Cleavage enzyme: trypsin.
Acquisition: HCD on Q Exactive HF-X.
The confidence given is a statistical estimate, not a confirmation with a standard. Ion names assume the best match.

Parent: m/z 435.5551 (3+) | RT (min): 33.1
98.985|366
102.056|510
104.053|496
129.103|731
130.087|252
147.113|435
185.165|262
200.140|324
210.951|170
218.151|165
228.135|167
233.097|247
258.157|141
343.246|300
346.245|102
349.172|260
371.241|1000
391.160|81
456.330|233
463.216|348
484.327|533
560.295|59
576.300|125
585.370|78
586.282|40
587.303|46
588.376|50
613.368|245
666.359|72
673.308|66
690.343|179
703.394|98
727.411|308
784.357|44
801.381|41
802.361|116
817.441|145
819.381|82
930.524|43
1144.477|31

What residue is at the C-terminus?
Lysine, i.e. K.

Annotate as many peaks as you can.
147.113 y1 +K, 218.151 y2 +A, 346.245 y3 +K, 588.376 y5 +EL, 703.394 y6 +D, 817.441 y7 +N, 930.524 y8 +L, 587.303 y10^2 +EN, 129.103 y1-H2O, 130.087 y1-NH3, 200.140 y2-H2O, 233.097 a2, 102.056 immonium E, 104.053 immonium M

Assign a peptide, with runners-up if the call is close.
MENLNDELKAK (very high, 99%)